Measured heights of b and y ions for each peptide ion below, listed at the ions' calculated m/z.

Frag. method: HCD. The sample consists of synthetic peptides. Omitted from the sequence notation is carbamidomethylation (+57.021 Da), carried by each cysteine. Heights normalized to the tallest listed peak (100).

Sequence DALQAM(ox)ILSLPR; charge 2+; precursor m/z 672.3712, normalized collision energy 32
- 1157.671  3.0 y10
- 1044.587  41.0 y9
- 959.487  1.0 b9
- 916.528  97.0 y8
- 872.455  2.0 b8
- 845.491  50.0 y7
- 759.371  8.0 b7
- 698.456  51.0 y6
- 646.286  15.0 b6
- 585.372  81.0 y5
- 579.339  6.0 y10++
- 522.797  4.0 y9++
- 499.251  19.0 b5
- 472.288  96.0 y4
- 458.768  2.0 y8++
- 428.214  14.0 b4
- 423.249  2.0 y7++
- 385.256  34.0 y3
- 300.155  47.0 b3
- 272.172  100.0 y2
- 187.071  68.0 b2
- 175.119  15.0 y1

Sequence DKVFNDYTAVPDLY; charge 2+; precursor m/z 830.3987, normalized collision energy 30
- 1365.632  6.0 b12
- 1153.552  47.0 b10
- 1054.484  22.0 b9
- 882.399  6.0 b7
- 719.336  7.0 b6
- 604.309  5.0 b5
- 507.245  100.0 y4
- 410.192  5.0 y3
- 343.198  10.0 b3
- 295.165  20.0 y2
- 244.129  7.0 b2
- 182.081  10.0 y1

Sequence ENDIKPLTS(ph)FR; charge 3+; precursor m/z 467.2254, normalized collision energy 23
- 928.465  1.0 y7
- 800.370  19.0 y6
- 703.317  4.0 y5
- 635.813  7.0 y10++
- 590.233  15.0 y4
- 578.792  34.0 y9++
- 521.278  16.0 y8++
- 489.186  10.0 y3
- 464.736  100.0 y7++
- 400.689  18.0 y6++
- 359.120  3.0 b3
- 322.187  8.0 y2
- 295.620  11.0 y4++
- 244.093  4.0 b2
- 175.119  2.0 y1

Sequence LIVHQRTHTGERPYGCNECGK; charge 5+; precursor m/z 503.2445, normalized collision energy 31
- 824.303  9.2 y7
- 770.360  9.2 b19+++
- 764.319  19.4 y13++
- 762.680  15.3 y19+++
- 729.657  68.4 y18+++
- 717.017  6.1 b18+++
- 713.796  13.3 y12++
- 685.285  4.1 y11++
- 683.971  100.0 y17+++
- 674.003  18.4 b17+++
- 635.988  12.2 b16+++
- 620.763  4.1 y10++
- 607.250  9.2 y5
- 582.645  21.4 b15+++
- 493.208  14.3 y4
- 364.165  38.8 y3
- 227.175  20.4 b2
- 204.134  24.5 y2
- 147.113  32.6 y1